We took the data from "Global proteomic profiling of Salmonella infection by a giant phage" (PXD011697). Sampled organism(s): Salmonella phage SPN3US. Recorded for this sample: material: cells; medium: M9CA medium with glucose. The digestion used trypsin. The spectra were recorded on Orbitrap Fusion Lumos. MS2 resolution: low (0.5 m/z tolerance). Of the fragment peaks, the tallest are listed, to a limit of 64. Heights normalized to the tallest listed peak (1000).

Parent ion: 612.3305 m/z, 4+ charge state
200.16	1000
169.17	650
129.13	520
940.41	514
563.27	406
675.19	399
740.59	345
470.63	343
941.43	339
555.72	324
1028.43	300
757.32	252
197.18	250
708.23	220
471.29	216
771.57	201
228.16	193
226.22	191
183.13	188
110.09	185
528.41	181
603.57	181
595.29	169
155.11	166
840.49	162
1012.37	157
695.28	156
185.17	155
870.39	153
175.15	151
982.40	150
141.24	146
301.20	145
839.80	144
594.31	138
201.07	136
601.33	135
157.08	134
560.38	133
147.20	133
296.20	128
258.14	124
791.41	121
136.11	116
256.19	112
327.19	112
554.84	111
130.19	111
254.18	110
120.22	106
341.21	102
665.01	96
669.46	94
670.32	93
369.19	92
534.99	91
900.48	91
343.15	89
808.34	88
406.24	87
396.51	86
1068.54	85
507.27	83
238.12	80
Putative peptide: NIPVGSTVHNVEMKPGK[+57.0215]GGQLAR
Assignment confidence: 0.70
Peak identities:
200.16	1000 a2
169.17	650 ?
129.13	520 ?
940.41	514 y9
563.27	406 ?
675.19	399 y19+++
740.59	345 y21+++
470.63	343 y9++ or y13-H2O+++
941.43	339 y9 13C
555.72	324 ?
1028.43	300 ?
757.32	252 ?
197.18	250 ?
708.23	220 y20+++
471.29	216 ?
771.57	201 y14++
228.16	193 b2
226.22	191 ?
183.13	188 ?
110.09	185 imm H
528.41	181 ?
603.57	181 ?
595.29	169 ?
155.11	166 ?
840.49	162 ?
1012.37	157 y19++
695.28	156 ?
185.17	155 ?
870.39	153 ?
175.15	151 y1
982.40	150 ?
141.24	146 ?
301.20	145 y6++
839.80	144 y15++
594.31	138 ?
201.07	136 ?
601.33	135 y6
157.08	134 y1-H2O
560.38	133 ?
147.20	133 ?
296.20	128 ?
258.14	124 ?
791.41	121 ?
136.11	116 ?
256.19	112 ?
327.19	112 ?
554.84	111 ?
130.19	111 ?
254.18	110 ?
120.22	106 ?
341.21	102 y3-H2O
665.01	96 y12++
669.46	94 b7
670.32	93 ?
369.19	92 ?
534.99	91 y10++
900.48	91 ?
343.15	89 ?
808.34	88 ?
406.24	87 b4-H2O
396.51	86 ?
1068.54	85 y10
507.27	83 ?
238.12	80 ?